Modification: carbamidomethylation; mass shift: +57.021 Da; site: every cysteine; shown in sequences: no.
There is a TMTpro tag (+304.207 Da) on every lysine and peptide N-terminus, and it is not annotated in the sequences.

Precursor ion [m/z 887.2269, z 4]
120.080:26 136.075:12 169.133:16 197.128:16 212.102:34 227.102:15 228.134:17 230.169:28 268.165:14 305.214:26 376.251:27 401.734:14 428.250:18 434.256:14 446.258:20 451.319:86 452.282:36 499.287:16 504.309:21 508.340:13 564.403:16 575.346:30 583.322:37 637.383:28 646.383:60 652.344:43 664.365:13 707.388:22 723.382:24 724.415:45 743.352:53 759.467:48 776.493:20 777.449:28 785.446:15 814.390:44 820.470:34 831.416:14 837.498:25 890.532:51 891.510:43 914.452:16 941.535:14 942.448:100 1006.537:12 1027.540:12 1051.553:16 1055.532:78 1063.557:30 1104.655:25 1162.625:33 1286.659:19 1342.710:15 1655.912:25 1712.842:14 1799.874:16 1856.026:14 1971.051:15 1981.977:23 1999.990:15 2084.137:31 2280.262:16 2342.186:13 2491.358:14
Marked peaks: 451.319 y(1) +K; 637.383 y(3) +GE; 724.415 y(4) +S; 837.498 y(5) +L; 504.309 y(7)^2+ +GI; 1104.655 y(8) +P; 1342.710 y(10) +D[+21.9819]T; 1655.912 y(13) +SII; 1856.026 y(15) +SI; 1971.051 y(16) +D; 2084.137 y(17) +L; 2280.262 y(19) +PV; 2491.358 y(21) +PN; 452.282 b(1) +F; 583.322 b(2) +M; 743.352 b(3) +C; 814.390 b(4) +A; 942.448 b(5) +Q; 1055.532 b(6) +L; 707.388 y(4)-NH3; 820.470 y(5)-NH3; 914.452 a(5); 1027.540 a(6); 169.133 internal PV-CO; 197.128 internal PV; 212.102 internal PN; 268.165 internal PGI; 120.080 imm(F); 305.214 intact tag
Best candidate: FMCAQLPNPVLDSISIIDTPGILSGEK and a sodium ion in place of a proton (+21.982 Da), position not fixed by the fragments - 90%
From protein: EH domain-containing protein 1 (Ehd1, Q9WVK4)

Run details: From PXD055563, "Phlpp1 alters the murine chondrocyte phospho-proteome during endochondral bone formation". The material is from Mus musculus. Conditions of this sample: material: chondrocytes; extract: total protein (unenriched); fraction: 04. Digest: trypsin. Spectrometer: Orbitrap Fusion Lumos.